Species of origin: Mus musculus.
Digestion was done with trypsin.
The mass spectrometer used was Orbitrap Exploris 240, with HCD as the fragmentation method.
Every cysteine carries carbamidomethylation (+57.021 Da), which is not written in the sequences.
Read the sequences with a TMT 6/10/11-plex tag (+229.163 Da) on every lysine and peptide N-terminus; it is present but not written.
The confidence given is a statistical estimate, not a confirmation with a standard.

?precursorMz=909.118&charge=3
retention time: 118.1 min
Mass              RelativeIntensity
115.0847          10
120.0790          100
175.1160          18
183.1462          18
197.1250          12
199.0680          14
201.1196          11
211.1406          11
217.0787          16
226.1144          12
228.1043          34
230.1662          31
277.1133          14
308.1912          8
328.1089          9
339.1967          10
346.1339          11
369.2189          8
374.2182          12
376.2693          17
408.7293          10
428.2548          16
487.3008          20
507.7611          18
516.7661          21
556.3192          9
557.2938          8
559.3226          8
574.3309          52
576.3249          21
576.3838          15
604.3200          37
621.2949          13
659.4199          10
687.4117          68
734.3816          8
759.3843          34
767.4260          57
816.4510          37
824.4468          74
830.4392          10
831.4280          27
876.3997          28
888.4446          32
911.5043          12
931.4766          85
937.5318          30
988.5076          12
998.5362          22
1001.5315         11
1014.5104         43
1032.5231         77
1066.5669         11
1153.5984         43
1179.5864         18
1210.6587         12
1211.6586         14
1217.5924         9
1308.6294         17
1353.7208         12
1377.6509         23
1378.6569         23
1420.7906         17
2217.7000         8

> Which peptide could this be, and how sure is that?
GSLSIEDTFESISELGPLELM(ox)GR - confident

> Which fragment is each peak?
| m/z | ion |
|---|---|
| 120.0790 | Imm-F |
| 175.1160 | y1 |
| 183.1462 | int(PL-CO) |
| 199.0680 | int(DT-H2O) |
| 201.1196 | int(SL) |
| 211.1406 | int(PL) |
| 217.0787 | int(DT) |
| 230.1662 | cleaved tag |
| 277.1133 | int(FE) |
| 374.2182 | b2 |
| 428.2548 | y4-CH4SO |
| 487.3008 | b3 |
| 556.3192 | b4-H2O |
| 557.2938 | y5-CH4SO |
| 574.3309 | b4 |
| 621.2949 | y5 |
| 659.4199 | a5 |
| 687.4117 | b5 |
| 734.3816 | y6 |
| 767.4260 | y7-CH4SO |
| 816.4510 | b6 |
| 824.4468 | y8-CH4SO |
| 831.4280 | y7 |
| 888.4446 | y8 |
| 931.4766 | b7 |
| 937.5318 | y9-CH4SO |
| 1001.5315 | y9 |
| 1014.5104 | b8-H2O |
| 1032.5231 | b8 |
| 1066.5669 | y10-CH4SO |
| 1153.5984 | y11-CH4SO |
| 1179.5864 | b9 |
| 1217.5924 | y11 |
| 1308.6294 | b10 |
| 1353.7208 | y13-CH4SO |
| 1377.6509 | b11-H2O |
| 1378.6569 | b11-H2O+i |

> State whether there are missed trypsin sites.
Zero.

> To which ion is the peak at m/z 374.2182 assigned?
The peak at m/z 374.2182 comes from b2, that is, the first 2 residues (GS), charge 1+.

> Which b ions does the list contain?
b2, b3, b4, b5, b6, b7, b8, b9 and b10.